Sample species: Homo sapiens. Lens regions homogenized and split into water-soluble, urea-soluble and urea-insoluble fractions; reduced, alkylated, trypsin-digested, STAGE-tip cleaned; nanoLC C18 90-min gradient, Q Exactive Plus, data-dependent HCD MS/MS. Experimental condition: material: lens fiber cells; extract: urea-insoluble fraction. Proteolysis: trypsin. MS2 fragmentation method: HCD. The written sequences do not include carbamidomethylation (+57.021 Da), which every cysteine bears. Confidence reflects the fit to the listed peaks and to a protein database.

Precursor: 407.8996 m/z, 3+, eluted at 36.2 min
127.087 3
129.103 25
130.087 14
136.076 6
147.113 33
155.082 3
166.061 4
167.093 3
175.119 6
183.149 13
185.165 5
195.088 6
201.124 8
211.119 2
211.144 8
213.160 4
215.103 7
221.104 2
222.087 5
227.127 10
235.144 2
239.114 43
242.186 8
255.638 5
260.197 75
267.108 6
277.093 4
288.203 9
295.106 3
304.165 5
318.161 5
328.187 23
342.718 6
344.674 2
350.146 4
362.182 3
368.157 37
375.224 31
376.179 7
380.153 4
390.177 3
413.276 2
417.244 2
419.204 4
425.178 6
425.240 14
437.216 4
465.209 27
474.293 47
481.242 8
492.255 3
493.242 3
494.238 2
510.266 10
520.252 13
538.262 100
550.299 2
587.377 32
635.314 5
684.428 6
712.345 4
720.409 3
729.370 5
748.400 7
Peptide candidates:
- THELGPLVDLK [near certain, 99%]
Mods: none | Molecular formula: C55H92N14O17 | Calculated monoisotopic mass: 1220.6765 Da | Error: +0.4 ppm | Matched intensity: 80% | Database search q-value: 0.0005 | Protein's organism: Homo sapiens | Precursor neutral mass: 1220.677 Da | Order not fixed by the main ion series: T1-H2
Assignments: 127.087 int(GP-28), 129.103 y1-18, 130.087 y1-17, 147.113 y1, 155.082 int(GP), 183.149 int(PL-28), 185.165 int(LV-28), 211.119 a2, 211.144 int(PL), 213.160 int(LV), 215.103 int(VD), 221.104 b2-18, 239.114 b2, 242.186 y2-18, 260.197 y2, 267.108 int(HE), 318.161 b6^2+, 328.187 int(LVD), 342.718 y6^2+, 350.146 b3-18, 368.157 b3, 375.224 y3, 425.240 int(PLVD), 437.216 int(HELG), 474.293 y4, 481.242 b4, 510.266 a5, 520.252 b5-18, 538.262 b5, 587.377 y5, 635.314 b6, 684.428 y6, 720.409 a7, 748.400 b7